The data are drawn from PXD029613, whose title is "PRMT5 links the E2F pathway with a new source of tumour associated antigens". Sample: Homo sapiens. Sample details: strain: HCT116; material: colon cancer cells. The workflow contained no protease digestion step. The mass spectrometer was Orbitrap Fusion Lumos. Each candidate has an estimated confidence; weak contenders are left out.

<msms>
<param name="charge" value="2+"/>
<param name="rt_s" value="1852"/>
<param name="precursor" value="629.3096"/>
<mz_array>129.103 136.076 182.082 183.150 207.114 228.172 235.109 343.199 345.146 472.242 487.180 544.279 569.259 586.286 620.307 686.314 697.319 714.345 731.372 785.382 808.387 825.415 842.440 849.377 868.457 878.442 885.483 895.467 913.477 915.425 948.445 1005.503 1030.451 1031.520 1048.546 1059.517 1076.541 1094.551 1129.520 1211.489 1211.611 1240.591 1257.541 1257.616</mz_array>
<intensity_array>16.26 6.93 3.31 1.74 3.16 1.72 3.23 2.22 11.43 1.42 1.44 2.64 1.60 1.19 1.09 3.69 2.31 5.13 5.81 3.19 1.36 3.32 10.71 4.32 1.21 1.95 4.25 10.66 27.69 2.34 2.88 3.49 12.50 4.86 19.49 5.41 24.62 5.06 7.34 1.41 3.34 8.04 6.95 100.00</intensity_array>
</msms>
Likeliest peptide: KVDENQKAYY
Probability correct: 99%
Also possible: none in contention
Mods: none; Molecular formula: C56H84N14O19; Intensity explained: 79%; Protein: Multidrug resistance-associated protein 1 (ABCC1, P33527); Precursor neutral mass: 1256.605 Da
What each peak is:
- 1257.616: parent
- 913.477: b8
- 1076.541: b9
- 1048.546: a9
- 1030.451: y8
- 345.146: y2
- 842.440: b7
- 895.467: b8-H2O
- 1129.520: y9
- 136.076: imm Y
- 1059.517: b9-NH3
- 714.345: b6
- 885.483: a8
- 825.415: b7-NH3
- 182.082: y1
- 235.109: internal-AY
- 207.114: internal-AY-CO
- 544.279: y4
- 915.425: y7
- 697.319: b6-NH3
- 343.199: b3
- 228.172: b2
- 569.259: b5-NH3
- 487.180: internal-DENQ
- 472.242: b4
- 586.286: b5
- 620.307: parent-H2O++